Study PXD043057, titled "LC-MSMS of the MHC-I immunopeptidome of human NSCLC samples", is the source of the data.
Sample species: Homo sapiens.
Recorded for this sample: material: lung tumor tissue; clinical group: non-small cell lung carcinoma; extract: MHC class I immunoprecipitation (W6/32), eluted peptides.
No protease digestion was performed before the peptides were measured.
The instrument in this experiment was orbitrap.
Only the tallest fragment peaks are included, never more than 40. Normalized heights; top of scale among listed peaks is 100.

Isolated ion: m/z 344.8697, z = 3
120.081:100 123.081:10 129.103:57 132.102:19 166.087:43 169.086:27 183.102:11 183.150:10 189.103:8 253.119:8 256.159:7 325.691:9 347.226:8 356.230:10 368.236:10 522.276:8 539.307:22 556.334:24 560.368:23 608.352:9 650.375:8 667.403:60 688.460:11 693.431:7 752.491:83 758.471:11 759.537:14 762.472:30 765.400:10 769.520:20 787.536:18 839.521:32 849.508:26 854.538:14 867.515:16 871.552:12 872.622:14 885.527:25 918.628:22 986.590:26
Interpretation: RPREKISF, probability 95%
Formula: C46H77N15O12; Precursor mass error: -0.3 ppm; Cleavages seen: 4 of 7; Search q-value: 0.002; Protein match: Cullin-5 (CUL5, Q93034); Position in protein: 609-616; Observed mass: 1031.587 Da; Order not shown by the fragments: R1-E4
Peak labels:
m/z 120.08: immonium F
m/z 166.09: y1
m/z 253.12: y2
m/z 325.69: b5-NH3^2
m/z 522.28: b4-NH3
m/z 539.31: b4
m/z 650.38: b5-NH3
m/z 667.40: b5
m/z 762.47: b6-H2O
m/z 839.52: a7
m/z 849.51: b7-H2O
m/z 867.52: b7